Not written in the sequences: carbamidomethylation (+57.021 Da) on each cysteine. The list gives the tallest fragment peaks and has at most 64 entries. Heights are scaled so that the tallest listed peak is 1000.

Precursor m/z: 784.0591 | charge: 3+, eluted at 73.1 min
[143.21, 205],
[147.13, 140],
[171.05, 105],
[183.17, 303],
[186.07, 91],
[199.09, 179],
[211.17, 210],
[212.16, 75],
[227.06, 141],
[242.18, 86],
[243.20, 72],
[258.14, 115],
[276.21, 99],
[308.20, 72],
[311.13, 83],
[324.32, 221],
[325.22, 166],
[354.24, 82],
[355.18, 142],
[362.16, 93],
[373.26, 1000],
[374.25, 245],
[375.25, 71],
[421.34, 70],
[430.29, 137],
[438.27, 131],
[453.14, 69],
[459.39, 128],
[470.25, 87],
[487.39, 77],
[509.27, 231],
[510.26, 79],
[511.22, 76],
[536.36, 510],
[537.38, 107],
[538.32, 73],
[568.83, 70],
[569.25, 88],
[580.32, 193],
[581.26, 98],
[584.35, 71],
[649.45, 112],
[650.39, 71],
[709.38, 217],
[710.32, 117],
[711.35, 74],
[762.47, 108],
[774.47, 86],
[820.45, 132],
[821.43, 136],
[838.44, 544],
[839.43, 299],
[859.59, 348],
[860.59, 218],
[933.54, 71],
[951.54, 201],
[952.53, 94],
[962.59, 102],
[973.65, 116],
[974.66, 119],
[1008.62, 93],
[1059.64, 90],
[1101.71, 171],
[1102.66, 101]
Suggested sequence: GIPTYM(+15.99)AEEIQGANPILYPEK
Estimated confidence: confident
Mods: oxidation on M6
Elemental formula: C106H164N24O34S
Calculated mass: 2349.1562 Da
Error: -0.3 ppm
Share of listed intensity explained: 38%
Bonds covered: 11 of 20
Precursor neutral mass: 2349.155 Da
Order taken from the database: G1-I2, P3-E9, I10-Q11, G12-A13
Peak assignments: 143.21 is a2; 147.13 is y1; 171.05 is b2; 276.21 is y2; 373.26 is y3; 374.25 is y3 isotope; 430.29 is y7^2; 487.39 is y8^2; 536.36 is y4; 537.38 is y4 isotope; 649.45 is y5; 762.47 is y6; 859.59 is y7; 860.59 is y7 isotope; 973.65 is y8; 1008.62 is b9; 1101.71 is y10

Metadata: Digestion of the proteins employed trypsin. Ion dissociation was performed by HCD. The fragment scans are low resolution (about ±0.5 m/z).